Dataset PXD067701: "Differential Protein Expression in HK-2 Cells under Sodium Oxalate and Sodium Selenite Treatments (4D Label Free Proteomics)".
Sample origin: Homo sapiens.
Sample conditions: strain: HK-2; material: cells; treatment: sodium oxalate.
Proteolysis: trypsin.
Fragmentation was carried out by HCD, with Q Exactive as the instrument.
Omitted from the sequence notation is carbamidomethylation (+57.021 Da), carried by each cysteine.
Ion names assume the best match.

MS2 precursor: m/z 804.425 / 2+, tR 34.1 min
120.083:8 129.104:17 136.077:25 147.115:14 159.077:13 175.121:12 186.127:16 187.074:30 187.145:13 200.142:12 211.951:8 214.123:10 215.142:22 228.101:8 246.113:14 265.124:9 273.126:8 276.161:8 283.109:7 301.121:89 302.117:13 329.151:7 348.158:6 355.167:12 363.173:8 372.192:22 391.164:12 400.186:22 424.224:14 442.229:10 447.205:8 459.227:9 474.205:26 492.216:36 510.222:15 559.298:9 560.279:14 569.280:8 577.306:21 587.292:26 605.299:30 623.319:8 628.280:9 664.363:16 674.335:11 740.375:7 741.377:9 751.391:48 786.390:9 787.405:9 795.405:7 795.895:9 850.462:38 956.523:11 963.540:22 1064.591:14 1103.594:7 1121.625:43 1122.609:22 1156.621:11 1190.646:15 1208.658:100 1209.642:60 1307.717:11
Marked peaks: y1-H2O (129.104); y1 (147.115); a2 (159.077); b2 (187.074); int SGT-H2O (228.101); int SGT (246.113); a3 (273.126); y2 (276.161); b3-H2O (283.109); b3 (301.121); a4 (372.192); b4 (400.186); y6 (664.363); b8-H2O (740.375); y7 (751.391); prec-H2O^2+ (795.405); prec-NH3^2+ (795.895); y8 (850.462); y9 (963.540); y10 (1064.591); y11-H2O (1103.594); y11 (1121.625); y12-H2O (1190.646); y12 (1208.658); y13 (1307.717)
Shortlist:
* DANVSGTLVSSSTLEK: almost certain, 99%
Formula: C66H114N18O28; Share of listed intensity explained: 51%; Cleavages seen: 11 of 15; Protein match: PRKC apoptosis WT1 regulator protein (PAWR, Q96IZ0); Protein positions: 255-270; Species: Homo sapiens; Stretches of unproven order: D1-A2, S11-L14